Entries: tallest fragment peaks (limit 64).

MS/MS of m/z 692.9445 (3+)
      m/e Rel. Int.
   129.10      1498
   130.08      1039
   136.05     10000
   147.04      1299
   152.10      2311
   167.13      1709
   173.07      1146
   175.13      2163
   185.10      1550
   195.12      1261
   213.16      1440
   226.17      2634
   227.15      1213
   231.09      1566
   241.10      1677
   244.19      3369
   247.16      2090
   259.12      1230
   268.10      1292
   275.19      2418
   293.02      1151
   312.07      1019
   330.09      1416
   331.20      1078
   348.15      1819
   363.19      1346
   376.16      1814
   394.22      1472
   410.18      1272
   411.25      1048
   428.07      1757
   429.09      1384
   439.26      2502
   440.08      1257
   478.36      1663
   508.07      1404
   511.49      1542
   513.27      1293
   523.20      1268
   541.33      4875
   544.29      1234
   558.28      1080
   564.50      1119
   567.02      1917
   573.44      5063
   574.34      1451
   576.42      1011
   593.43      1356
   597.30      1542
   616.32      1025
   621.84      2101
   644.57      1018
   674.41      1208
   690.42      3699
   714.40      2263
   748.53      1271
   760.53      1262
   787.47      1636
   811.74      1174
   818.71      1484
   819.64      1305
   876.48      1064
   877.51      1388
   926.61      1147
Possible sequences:
1) EECPRPMS(+79.97)IS(+79.97)PPDFSPK - 0.99
PTMs: phosphorylation on S8 and phosphorylation on S10; Formula: C83H131N21O33P2S2; Monoisotopic mass: 2075.8135 Da; Error: -0.9 ppm; Intensity explained: 17%; Backbone bonds with an ion: 7 of 16; Protein match: Microtubule-associated protein 1B (Map1b, P14873); Protein positions: 1607-1623; Observed mass: 2075.812 Da
Fragment assignments:
147.04 y1
226.17 y2-H2O
241.10 b2-H2O
244.19 y2
259.12 b2
478.36 y4
513.27 b9-H3PO4²⁺
593.43 y5
690.42 y6
787.47 y7

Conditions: Sample from Mus musculus. Instrument | Orbitrap Fusion Lumos. Fragments were measured at unit resolution, so match them within 0.5 m/z.